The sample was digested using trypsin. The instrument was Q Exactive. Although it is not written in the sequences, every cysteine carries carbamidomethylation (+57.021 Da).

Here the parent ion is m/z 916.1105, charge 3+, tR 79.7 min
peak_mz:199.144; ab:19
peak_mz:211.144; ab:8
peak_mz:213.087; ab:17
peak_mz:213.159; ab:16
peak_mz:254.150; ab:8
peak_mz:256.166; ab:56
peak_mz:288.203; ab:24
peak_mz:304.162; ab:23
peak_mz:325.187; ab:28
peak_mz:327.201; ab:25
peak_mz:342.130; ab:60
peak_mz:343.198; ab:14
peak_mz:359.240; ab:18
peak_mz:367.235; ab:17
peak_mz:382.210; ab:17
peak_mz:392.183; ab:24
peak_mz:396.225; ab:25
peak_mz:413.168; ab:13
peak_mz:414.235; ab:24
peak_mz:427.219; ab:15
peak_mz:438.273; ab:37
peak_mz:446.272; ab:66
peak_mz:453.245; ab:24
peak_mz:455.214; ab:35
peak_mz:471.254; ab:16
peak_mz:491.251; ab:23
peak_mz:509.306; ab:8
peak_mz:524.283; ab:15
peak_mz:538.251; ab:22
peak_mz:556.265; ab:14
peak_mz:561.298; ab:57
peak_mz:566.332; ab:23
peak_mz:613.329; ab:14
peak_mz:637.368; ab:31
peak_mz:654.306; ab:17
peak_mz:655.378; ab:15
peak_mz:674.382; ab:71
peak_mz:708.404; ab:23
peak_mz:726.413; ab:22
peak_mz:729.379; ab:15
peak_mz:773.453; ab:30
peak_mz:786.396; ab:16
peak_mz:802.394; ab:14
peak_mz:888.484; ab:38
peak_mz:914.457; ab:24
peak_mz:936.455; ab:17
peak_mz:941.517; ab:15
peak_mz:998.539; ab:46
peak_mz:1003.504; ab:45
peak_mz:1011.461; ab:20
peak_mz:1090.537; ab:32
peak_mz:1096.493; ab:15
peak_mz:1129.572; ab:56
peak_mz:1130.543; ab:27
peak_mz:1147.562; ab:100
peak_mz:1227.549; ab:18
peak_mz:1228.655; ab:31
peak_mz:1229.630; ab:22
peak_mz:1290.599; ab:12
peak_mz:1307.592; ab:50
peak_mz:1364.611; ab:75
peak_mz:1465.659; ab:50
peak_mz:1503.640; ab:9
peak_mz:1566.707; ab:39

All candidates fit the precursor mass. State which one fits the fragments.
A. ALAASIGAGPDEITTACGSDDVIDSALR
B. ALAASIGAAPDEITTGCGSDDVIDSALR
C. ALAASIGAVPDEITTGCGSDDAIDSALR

B: ALAASIGAAPDEITTGCGSDDVIDSALR. For the b and y ions, the match counts are 16 for A, 19 for B and 9 for C.

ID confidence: 0.99
Annotation:
213.087 → int(PD)
213.159 → int(VI)
256.166 → b3
288.203 → y2
327.201 → b4
342.130 → int(PDE)
343.198 → int(LAAS)
359.240 → y3
396.225 → b5-H2O
413.168 → int(APDE)
414.235 → b5
446.272 → y4
455.214 → int(PDEI)
509.306 → b6-H2O
556.265 → int(PDEIT)
561.298 → y5
566.332 → b7-H2O
637.368 → b8-H2O
655.378 → b8
674.382 → y6
708.404 → b9-H2O
726.413 → b9
773.453 → y7
888.484 → y8
1003.504 → y9
1090.537 → y10
1147.562 → y11
1307.592 → y12
1364.611 → y13
1465.659 → y14
1566.707 → y15